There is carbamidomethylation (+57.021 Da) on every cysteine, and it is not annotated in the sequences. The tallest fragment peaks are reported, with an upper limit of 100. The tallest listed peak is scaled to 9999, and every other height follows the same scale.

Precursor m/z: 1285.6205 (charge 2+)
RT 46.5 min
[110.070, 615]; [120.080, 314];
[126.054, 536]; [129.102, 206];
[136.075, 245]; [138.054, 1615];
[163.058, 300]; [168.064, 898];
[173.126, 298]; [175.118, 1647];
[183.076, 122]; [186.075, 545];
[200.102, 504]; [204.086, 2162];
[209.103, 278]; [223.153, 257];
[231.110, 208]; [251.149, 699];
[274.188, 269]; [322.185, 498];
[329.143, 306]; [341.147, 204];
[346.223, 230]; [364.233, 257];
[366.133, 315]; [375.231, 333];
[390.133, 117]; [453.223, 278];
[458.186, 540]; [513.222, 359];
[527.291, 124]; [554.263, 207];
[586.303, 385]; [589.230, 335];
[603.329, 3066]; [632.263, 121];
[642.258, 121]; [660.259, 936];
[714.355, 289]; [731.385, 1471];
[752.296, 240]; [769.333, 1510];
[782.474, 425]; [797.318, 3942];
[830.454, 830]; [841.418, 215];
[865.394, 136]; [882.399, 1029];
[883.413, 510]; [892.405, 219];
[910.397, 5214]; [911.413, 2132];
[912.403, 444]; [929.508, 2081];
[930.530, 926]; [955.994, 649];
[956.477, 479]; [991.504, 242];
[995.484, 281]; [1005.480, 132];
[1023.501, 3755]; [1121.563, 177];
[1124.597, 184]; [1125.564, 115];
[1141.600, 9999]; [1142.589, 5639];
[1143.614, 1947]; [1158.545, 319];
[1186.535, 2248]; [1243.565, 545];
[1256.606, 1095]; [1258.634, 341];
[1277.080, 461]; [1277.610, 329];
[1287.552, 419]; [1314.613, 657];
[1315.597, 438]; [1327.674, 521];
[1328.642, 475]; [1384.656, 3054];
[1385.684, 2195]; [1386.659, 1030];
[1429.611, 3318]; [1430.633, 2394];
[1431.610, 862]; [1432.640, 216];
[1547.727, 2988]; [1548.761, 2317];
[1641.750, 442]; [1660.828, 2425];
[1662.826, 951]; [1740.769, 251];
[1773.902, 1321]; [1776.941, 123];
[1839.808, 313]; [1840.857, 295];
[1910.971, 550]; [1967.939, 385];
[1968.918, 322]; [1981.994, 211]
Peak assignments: imm H (110.07) | imm Y (136.08) | y1 (175.12) | b2-NH3 (183.08) | b2 (200.10) | internal-AH (209.10) | internal-HL-CO (223.15) | internal-HL (251.15) | y2 (274.19) | internal-AHL (322.19) | b3 (329.14) | internal-GADP (341.15) | internal-HLL (364.23) | y3 (375.23) | internal-EEM (390.13) | internal-MAHL (453.22) | b4 (458.19) | y5-NH3 (586.30) | b5 (589.23) | y5 (603.33) | b6-H2O (642.26) | b6 (660.26) | y6-NH3 (714.36) | y6 (731.39) | b7 (797.32) | y7 (830.45) | b8-H2O (892.41) | b8 (910.40) | b17-H2O++ (911.41) | y8 (929.51) | y17++ (955.99) | y18++ (991.50) | b9-H2O (1005.48) | b9 (1023.50) | y20++ (1121.56) | y10-NH3 (1124.60) | y10 (1141.60) | b10 (1186.54) | b11 (1243.57) | y11 (1256.61) | b12 (1314.61) | y12 (1327.67) | y14 (1547.73) | b15 (1641.75) | y15 (1660.83) | b16 (1740.77) | y16 (1773.90) | y17 (1910.97) | b18 (1967.94) | y18 (1981.99)
Proposed peptide: AQEEMAHLLYGADPDVVQPMTVR, 99%
Modified residues: none
Calculated monoisotopic mass: 2569.2305 Da
Explained intensity: 57%
Bonds covered: 19 of 22
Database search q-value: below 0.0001
Order not fixed by the main ion series: A1-Q2, P14-D15, P19-M20

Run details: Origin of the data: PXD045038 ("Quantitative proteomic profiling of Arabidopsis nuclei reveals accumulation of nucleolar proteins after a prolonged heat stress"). Sample: Arabidopsis thaliana. Experimental condition: strain: Col-0; material: seedling nuclei; time: 15-day-old seedlings; medium: MS medium with 1% sucrose; extract: nuclear protein extract. Digest: trypsin. Instrument = Q Exactive Plus.